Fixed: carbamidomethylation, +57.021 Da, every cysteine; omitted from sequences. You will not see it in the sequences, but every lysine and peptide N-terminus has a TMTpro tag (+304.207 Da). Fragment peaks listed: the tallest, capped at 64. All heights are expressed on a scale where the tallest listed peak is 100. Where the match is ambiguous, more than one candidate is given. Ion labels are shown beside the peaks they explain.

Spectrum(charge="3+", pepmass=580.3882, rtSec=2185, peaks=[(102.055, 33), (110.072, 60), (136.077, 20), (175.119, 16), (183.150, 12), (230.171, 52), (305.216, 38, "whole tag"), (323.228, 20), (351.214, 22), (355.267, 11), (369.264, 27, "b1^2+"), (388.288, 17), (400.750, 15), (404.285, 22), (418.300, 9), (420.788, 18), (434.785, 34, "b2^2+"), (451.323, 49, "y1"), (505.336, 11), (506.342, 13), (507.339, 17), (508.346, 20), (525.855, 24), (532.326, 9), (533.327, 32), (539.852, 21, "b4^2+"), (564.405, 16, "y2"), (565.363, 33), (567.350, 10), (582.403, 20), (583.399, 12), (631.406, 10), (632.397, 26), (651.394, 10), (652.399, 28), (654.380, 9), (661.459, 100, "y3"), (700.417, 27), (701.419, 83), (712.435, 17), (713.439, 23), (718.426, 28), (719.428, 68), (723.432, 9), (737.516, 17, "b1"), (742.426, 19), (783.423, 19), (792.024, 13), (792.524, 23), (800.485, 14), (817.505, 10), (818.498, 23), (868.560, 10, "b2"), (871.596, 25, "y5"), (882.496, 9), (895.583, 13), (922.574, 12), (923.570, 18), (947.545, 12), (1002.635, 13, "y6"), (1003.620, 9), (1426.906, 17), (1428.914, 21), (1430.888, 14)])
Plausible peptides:
1) KMPLPLK | 99%
Modifications: only the fixed ones; Chemical formula: C63[13C]21H146N12[15N]6O17S; Mass error: +3.8 ppm; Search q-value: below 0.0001; Protein match: Phenylalanine--tRNA ligase beta subunit (Farsb, Q9WUA2); Protein positions: 467-473; Taxon: Mus musculus; Order not shown by the fragments: P3-L4
Likely also present: IDVSVEAASGGK (3+), giving 508.346 y2, 533.327 b2, 565.363 y3, 632.397 b3, 652.399 y4, 719.428 b4, 723.432 y5, 818.498 b5, 947.545 b6

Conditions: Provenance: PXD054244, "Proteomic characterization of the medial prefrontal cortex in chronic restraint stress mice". Species of origin: Mus musculus. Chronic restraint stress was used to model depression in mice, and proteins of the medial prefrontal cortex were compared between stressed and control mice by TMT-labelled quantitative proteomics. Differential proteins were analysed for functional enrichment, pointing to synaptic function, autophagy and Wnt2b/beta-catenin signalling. Sample conditions: material: medial prefrontal cortex. Digestion protease: trypsin. Which instrument? Orbitrap Fusion Lumos.